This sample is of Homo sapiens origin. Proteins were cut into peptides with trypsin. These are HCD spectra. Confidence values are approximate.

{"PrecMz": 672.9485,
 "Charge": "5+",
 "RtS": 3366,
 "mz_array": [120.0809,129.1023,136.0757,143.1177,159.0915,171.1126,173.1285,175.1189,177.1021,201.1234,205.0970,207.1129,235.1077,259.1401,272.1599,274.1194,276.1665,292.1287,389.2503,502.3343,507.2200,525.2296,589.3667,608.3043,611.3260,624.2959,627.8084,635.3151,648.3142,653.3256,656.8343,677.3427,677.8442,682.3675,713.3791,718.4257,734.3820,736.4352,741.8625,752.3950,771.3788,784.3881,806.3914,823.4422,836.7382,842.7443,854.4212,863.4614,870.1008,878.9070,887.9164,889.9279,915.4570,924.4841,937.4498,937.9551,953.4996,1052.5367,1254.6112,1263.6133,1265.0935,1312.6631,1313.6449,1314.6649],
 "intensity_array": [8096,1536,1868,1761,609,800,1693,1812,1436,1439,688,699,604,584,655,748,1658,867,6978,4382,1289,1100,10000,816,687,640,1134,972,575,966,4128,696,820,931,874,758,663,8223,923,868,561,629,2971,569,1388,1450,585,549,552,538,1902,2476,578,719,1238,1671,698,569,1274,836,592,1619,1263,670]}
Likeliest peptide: GITTSEHKVWDVEEYVKPPEGGSVFSIITR, 0.99
Precursor error: +0.7 ppm
Bond coverage: 16 of 29
Taxon: Homo sapiens
Annotation: {"imm. F": 120.08, "imm. Y": 136.08, "a2": 143.12, "imm. W": 159.09, "b2": 171.11, "SI-28 internal": 173.13, "y1": 175.12, "SI internal": 201.12, "FS-28 internal": 207.11, "FS internal": 235.11, "y2-17": 259.14, "b3": 272.16, "y2": 276.17, "y3": 389.25, "y4": 502.33, "PPEGGS internal": 525.23, "y5": 589.37, "b11(2+)": 627.81, "b12(2+)": 677.34, "b12(2+)+i": 677.84, "y6-18": 718.43, "y6": 736.44, "b13(2+)": 741.86, "b14(2+)": 806.39, "b23(3+)": 842.74, "b15-18(2+)": 878.91, "b15(2+)": 887.92, "b16(2+)": 937.45, "b16(2+)+i": 937.96, "b9": 953.50, "b11": 1254.61, "b23(2+)": 1263.61}